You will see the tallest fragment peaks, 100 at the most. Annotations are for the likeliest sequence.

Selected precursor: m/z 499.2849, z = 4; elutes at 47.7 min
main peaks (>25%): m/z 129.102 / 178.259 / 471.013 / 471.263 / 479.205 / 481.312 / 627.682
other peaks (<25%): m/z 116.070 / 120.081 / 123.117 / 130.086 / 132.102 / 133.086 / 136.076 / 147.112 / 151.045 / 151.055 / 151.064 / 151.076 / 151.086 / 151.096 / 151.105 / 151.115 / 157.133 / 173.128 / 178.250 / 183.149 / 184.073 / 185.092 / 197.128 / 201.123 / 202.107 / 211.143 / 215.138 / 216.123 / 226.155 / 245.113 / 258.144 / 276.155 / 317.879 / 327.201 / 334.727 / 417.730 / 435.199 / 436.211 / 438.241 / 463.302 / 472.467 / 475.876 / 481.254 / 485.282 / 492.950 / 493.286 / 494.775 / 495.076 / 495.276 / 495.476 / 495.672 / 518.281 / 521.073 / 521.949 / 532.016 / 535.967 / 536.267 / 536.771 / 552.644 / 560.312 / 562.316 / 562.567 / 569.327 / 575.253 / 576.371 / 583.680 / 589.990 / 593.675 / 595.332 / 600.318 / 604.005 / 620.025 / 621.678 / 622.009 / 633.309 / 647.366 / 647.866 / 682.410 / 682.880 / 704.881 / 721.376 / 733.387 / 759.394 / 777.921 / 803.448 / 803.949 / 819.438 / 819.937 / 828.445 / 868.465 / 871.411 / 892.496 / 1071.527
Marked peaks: y1-H2O at 129.102; y1-NH3 at 130.086; y1 at 147.112; a2 at 183.149; b2 at 211.143; y2-H2O at 258.144; y2 at 276.155; PKT internal at 327.201; y7^2 at 436.211; y11^3 at 438.241; y16^4 at 471.013; y16^4 iso1 at 471.263; y12^3 at 481.254; b13^3 at 492.950; b13^3 iso1 at 493.286; precursor-H2O^4 at 494.775; y4 at 518.281; y9^2 at 536.267; y9^2 iso1 at 536.771; PKTIE internal at 569.327; y15^3 at 595.332; y10^2 at 600.318; y16^3 at 627.682; y5 at 633.309; b6 at 682.410; y12^2 at 721.376; y13^2 at 777.921; y14-H2O^2 at 819.438; y14-NH3^2 at 819.937; y14^2 at 828.445; y7 at 871.411; y15^2 at 892.496; y9 at 1071.527
Leading candidate: IPKTIEIKSITHDIEEK
Match confidence: 0.99
Elemental formula: C89H152N22O29; Calculated mass: 1993.1096 Da; Taxon: Homo sapiens; Neutral mass: 1993.110 Da

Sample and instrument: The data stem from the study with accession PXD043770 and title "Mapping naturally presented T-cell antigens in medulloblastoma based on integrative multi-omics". The sample material stems from Homo sapiens. Sample conditions: material: brain tumor tissue; clinical group: medulloblastoma; extract: HLA class II immunoprecipitation (Tü39 and L243). Protease treatment was omitted before the peptides were measured. Precursors were fragmented using HCD; instrument: Orbitrap Fusion Lumos.